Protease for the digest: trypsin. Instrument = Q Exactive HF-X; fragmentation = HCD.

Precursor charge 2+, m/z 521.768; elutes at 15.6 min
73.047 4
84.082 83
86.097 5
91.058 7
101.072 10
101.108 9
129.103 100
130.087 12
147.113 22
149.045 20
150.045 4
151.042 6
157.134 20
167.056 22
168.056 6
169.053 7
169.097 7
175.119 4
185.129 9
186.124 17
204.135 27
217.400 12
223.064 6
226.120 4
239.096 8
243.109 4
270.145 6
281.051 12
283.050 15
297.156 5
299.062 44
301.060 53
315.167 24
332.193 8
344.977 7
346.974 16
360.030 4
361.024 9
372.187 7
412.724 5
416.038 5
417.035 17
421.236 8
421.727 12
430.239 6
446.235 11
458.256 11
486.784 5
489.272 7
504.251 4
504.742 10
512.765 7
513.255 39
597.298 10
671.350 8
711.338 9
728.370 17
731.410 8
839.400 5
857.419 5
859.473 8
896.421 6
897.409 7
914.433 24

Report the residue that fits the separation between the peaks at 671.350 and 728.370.
Delta = 57.020; match: glycine (G) (residue mass 57.021).

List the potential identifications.
KGEGPQNQGK (almost certain)

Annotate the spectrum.
129.103: y1-H2O; 84.082: imm(K-NH3); 513.255: precursor-NH3++; 204.135: y2; 315.167: b3; 914.433: y9; 147.113: y1; 728.370: y7; 186.124: b2; 130.087: y1-NH3; 446.235: y4; 101.072: imm(Q); 597.298: b6; 101.108: a1; 711.338: b7; 671.350: y6; 332.193: y3; 512.765: precursor-H2O++; 897.409: y9-NH3; 169.097: b2-NH3; 372.187: b4; 896.421: b9; 839.400: b8; 297.156: b3-H2O; 857.419: y8; 226.120: b5-H2O++

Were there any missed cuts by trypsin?
1 left uncut: after K1.

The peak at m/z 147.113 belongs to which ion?
m/z 147.113 is y1: the last residue (K), charge 1+.